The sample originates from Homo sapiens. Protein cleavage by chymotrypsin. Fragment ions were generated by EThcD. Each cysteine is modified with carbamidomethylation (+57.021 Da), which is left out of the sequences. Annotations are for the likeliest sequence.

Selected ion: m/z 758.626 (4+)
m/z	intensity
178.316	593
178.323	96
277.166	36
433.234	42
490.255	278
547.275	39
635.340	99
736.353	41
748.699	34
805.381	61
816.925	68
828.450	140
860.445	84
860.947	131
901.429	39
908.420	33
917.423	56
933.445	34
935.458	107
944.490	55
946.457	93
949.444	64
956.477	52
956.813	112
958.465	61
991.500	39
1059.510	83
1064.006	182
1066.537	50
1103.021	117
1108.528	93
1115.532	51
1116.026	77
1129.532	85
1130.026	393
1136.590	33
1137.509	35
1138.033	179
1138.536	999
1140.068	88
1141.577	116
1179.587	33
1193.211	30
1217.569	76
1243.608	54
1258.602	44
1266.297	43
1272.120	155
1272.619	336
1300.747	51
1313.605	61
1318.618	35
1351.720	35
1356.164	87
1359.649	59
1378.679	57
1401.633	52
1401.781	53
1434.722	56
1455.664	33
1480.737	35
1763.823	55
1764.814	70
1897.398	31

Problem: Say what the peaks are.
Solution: 1258.60 is y_11, 547.28 is z_5, 901.43 is z_8, 1313.61 is z_12, 1763.82 is z_16, 946.46 is z_17++, 1059.51 is z_19++, 1103.02 is z_20++, 1272.12 is z_23++, 1378.68 is z_25++, 748.70 is b_20+++, 433.23 is c_3, 490.26 is c_4, 828.45 is c_7, 1141.58 is c_10, 635.34 is c_11++, 816.93 is c_14++, 860.45 is c_15++, 944.49 is c_17++, 1066.54 is c_19++, 1179.59 is c_21++, 1243.61 is c_22++, 1356.16 is c_25++, 956.48 is c_26+++, 1764.81 is z_16+H, 860.95 is c_15++ iso1, 956.81 is c_26+++ iso1, 1272.62 is z_23++ iso1

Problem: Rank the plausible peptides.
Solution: MQRGQPLSPEKYVTSAPM(+15.99)PEPQAPGRY
Certainty: 98%
Could also be: none in contention

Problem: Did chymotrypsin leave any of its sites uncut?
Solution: Yes, 2: after L7 and Y12.

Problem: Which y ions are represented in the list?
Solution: y11.

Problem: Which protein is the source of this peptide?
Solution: Immunoglobulin heavy constant mu (IGHM, P01871), residues 366 to 392.

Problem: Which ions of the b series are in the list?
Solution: b20.